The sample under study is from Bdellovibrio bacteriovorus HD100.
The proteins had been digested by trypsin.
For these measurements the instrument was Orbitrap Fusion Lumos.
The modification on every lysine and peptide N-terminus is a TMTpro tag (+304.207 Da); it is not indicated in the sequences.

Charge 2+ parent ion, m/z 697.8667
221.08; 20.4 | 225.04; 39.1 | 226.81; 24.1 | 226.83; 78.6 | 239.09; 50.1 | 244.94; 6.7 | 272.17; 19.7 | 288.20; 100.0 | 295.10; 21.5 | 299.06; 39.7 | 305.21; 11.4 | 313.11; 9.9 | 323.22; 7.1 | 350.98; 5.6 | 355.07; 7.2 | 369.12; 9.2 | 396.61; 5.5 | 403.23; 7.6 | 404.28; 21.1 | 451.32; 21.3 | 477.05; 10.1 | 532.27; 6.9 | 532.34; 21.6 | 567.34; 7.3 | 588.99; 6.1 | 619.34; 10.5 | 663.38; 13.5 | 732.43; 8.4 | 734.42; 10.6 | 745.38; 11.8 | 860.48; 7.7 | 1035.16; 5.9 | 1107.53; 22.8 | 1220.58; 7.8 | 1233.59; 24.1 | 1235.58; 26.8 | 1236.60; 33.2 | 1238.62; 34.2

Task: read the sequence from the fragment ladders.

Precursor m/z = 697.8667, charge = 2+, neutral mass = 1393.719 Da.

The y series is read from the C-terminus and starts from water plus a proton (19.018):
y2 288.20: +269.18 = tentatively L/I + R, order unknown
y3 403.23: +115.03 = D
y4 532.27: +129.04 = E
Between the last y ion and the whole peptide (MH+): 862.46 = a stretch that the mass alone does not identify

The b ladder begins at 1.007 (a proton) and is read from the N-terminus:
b1 404.28: +403.27 = V with the terminal +304.21
b2 532.34: +128.06 = Q
b3 663.38: +131.04 = M
b4 734.42: +71.04 = A
b(n) 1107.53: +373.11 = a stretch that the mass alone does not identify
Delta (MH+ - H2O - last b): 269.19 = tentatively L/I + R, order unknown

Joining the ladders at b 734.42 and y 532.27: 129.04 = E

These singly charged ions give only part of the sequence: VQMAEED[269.18].

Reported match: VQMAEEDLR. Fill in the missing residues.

269.18 = LR (calculated 269.185)
Peptide mass: 1393.720 Da (calculated).

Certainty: 99%
Assignments: y2 = 288.20; y3 = 403.23; y4 = 532.27; b1 = 404.28; b2 = 532.34; b3 = 663.38; b4 = 734.42; b7 = 1107.53; intact tag = 305.21